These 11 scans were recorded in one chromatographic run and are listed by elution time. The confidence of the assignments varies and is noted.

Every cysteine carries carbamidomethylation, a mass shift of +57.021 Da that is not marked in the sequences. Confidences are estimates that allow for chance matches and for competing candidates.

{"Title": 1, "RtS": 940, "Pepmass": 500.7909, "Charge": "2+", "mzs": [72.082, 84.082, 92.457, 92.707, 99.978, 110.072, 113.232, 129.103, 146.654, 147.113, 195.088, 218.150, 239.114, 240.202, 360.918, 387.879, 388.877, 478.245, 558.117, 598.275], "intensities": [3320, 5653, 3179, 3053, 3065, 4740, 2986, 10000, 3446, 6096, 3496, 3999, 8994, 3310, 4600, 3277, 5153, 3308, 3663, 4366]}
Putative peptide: unidentified

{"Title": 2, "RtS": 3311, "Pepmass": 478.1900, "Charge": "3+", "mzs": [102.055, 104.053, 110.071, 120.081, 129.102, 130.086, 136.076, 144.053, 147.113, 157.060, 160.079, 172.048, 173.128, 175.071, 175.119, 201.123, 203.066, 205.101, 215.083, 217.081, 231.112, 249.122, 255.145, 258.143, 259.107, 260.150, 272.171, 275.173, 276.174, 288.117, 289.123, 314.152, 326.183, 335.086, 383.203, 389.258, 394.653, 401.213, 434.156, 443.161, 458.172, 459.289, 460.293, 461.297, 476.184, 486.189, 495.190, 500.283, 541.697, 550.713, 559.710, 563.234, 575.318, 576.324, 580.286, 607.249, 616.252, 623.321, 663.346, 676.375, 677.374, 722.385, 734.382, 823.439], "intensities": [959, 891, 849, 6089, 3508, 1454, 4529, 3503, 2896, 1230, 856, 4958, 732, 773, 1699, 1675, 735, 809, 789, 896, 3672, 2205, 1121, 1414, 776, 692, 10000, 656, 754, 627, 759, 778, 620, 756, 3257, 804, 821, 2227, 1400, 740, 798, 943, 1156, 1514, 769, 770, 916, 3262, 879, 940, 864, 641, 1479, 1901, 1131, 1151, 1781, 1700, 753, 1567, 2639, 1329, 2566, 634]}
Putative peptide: unassigned

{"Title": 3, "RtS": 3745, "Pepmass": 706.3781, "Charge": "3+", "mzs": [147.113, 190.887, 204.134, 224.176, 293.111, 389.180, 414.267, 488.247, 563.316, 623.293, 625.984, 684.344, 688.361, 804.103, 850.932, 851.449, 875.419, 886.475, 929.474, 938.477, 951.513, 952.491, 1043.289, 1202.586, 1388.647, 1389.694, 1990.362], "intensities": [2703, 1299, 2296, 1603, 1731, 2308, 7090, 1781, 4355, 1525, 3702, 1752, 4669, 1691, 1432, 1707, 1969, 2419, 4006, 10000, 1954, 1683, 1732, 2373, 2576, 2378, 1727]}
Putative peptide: unidentified

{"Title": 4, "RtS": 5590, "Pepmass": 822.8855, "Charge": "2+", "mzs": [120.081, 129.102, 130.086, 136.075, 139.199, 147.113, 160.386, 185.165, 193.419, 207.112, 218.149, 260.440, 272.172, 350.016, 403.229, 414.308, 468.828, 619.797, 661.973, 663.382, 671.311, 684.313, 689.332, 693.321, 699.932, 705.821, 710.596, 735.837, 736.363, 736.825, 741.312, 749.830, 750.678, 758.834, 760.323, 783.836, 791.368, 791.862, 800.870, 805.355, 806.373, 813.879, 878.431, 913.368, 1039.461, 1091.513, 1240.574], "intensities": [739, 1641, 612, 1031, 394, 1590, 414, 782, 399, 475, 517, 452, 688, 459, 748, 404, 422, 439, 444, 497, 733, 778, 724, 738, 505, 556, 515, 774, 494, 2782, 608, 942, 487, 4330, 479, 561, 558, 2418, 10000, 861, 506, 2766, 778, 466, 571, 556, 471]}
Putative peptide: unassigned

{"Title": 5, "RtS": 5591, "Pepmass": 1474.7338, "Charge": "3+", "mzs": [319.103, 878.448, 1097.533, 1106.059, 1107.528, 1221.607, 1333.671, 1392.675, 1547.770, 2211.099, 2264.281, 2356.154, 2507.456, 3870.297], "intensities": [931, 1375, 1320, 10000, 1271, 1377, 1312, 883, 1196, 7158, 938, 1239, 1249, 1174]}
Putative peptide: no reliable match

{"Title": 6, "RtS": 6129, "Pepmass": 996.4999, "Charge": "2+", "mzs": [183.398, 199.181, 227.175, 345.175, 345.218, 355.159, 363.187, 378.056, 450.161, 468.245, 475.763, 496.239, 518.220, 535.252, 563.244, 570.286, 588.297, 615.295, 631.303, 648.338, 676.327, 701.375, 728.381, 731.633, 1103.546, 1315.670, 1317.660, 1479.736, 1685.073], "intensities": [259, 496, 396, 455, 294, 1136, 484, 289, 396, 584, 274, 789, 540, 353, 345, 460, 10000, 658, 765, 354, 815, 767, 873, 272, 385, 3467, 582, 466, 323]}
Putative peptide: not identified

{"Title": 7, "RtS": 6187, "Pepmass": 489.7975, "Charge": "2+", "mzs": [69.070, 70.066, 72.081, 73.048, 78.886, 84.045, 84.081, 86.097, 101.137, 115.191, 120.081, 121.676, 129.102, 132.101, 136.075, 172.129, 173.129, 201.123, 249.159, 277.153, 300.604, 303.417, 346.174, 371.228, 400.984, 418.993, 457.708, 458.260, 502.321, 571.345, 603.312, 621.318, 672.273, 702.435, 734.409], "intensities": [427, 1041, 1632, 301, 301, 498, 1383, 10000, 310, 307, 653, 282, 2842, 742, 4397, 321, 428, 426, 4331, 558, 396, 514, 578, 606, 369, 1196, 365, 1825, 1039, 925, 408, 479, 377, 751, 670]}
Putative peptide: IYSIKELL
Estimated confidence: 45%
Next best: something unlisted - 55%
Peak labels: y1 = 132.101, y4 = 502.321, y6 = 702.435, b2 = 277.153, b6 = 734.409, b3-H2O = 346.174, a2 = 249.159, int(SI-CO) = 173.129, int(SI) = 201.123, int(IKE) = 371.228, int(SIKE) = 458.260, imm(E-H2O) = 84.045, imm(K-NH3) = 84.081, imm(L/I) = 86.097, imm(Y) = 136.075

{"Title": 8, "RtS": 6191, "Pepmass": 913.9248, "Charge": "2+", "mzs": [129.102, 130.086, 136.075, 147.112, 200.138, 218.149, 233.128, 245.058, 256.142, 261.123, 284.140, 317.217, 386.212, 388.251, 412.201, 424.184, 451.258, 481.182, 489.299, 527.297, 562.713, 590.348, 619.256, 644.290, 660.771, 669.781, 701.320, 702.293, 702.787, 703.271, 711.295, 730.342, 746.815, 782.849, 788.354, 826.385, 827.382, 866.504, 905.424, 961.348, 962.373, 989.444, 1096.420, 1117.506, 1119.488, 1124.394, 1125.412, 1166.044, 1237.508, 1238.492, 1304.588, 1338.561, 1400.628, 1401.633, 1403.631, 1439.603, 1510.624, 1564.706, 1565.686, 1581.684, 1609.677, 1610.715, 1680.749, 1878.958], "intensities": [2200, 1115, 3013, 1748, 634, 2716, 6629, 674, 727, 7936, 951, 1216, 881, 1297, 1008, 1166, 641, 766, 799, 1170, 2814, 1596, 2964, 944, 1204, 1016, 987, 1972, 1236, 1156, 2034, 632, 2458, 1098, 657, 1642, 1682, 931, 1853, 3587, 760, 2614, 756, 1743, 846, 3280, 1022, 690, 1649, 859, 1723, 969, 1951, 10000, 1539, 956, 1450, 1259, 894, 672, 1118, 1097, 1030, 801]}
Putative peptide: not identified

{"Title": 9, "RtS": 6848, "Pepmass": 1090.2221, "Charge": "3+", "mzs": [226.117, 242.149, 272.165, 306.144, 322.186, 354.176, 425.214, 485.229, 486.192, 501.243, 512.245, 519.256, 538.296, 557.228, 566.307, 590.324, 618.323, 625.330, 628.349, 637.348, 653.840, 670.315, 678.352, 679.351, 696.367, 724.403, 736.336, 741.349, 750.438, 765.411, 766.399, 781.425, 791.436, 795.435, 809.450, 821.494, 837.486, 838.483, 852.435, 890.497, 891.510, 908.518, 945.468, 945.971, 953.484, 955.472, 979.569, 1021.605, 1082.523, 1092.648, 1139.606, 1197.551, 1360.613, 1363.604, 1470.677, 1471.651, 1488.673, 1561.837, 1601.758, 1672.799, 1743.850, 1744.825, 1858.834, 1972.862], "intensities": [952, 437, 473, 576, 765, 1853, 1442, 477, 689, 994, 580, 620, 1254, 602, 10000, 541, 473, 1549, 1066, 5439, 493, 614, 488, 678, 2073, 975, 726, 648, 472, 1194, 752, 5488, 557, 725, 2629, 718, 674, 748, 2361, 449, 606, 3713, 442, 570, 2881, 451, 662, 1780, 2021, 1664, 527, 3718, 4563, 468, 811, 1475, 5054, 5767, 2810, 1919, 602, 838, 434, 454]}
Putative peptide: no confident match

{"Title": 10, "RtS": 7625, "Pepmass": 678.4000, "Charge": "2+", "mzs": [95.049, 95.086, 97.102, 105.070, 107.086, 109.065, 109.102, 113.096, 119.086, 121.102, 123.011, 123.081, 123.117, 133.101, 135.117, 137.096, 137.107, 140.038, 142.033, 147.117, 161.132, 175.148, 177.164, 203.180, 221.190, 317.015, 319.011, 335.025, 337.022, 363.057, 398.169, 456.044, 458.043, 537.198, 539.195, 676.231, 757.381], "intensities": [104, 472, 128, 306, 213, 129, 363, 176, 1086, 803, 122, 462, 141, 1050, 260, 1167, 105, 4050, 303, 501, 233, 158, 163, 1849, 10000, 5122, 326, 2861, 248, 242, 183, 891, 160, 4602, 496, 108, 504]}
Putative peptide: unidentified

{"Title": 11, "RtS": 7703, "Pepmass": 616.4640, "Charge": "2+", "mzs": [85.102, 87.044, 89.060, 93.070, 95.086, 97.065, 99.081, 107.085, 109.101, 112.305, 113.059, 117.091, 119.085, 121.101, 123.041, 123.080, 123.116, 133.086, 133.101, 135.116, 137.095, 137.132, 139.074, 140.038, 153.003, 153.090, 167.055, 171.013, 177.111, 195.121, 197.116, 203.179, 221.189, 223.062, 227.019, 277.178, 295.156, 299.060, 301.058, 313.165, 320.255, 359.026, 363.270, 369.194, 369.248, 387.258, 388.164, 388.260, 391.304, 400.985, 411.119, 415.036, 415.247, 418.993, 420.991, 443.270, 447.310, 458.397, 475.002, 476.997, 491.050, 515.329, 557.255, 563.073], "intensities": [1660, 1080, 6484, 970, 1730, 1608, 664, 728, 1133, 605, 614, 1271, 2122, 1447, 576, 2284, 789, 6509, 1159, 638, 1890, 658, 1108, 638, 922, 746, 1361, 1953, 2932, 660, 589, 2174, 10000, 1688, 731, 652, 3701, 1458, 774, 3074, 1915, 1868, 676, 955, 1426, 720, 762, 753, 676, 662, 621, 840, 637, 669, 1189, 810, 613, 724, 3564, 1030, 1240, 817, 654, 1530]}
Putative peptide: none found

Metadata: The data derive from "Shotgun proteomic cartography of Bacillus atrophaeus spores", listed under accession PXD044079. The origin of the sample is Bacillus atrophaeus ATCC 9372. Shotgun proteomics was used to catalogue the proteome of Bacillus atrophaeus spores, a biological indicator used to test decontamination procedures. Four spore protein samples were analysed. Spore proteins briefly migrated on SDS-PAGE, excised as a single band, trypsin digested, and analysed by LC-MS/MS on a Q Exactive HF. The sample: strain: ATCC 9372; material: spores; extract: SDS-PAGE single band, trypsin digest. The protein sample was treated with trypsin for digestion. What were the spectra measured on? Q Exactive HF.